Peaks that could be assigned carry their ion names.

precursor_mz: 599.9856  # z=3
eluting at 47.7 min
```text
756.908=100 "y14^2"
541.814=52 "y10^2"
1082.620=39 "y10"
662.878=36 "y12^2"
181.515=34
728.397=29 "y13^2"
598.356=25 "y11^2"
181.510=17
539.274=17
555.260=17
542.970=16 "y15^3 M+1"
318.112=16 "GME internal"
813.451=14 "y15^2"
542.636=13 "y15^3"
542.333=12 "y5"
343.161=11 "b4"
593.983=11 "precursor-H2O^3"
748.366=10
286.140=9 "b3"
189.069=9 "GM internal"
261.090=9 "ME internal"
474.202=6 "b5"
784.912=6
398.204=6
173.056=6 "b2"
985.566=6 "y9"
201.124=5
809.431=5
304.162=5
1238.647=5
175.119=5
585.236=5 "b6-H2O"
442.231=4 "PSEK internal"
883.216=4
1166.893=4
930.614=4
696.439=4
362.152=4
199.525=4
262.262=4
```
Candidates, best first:
- GDLGMEIPSEKVPVAQK (99%)
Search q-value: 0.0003 | From protein: Pyruvate kinase (CHLRE_05g234700v5, A0A2K3DST4) | Location: 414-430 | Organism: Chlamydomonas reinhardtii | Observed mass: 1796.935 Da | Residues the ladder does not order: G1-D2, S9-V12, P13-K17

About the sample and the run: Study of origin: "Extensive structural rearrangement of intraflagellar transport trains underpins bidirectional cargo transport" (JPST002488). Species: Chlamydomonas reinhardtii. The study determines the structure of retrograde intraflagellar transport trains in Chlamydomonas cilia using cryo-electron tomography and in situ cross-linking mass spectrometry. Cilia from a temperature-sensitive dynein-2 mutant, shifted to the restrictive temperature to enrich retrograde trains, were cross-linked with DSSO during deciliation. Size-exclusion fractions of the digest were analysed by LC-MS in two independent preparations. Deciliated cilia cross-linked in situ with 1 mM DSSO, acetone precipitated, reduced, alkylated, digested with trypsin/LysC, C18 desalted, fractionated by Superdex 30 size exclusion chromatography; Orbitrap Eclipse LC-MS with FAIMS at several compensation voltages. Conditions of this sample: strain: CC-4422 (dhc1b-3, mt+); genotype: dhc1b-3 temperature-sensitive dynein-2 heavy chain mutant; material: cilia; treatment: 34 °C for 10 hours, in situ DSSO cross-linking; medium: Tris-acetate-phosphate (TAP); extract: DSSO cross-linked peptides, size exclusion chromatography fraction; fraction: SEC B12. Proteolysis: trypsin. MS used: Orbitrap Eclipse.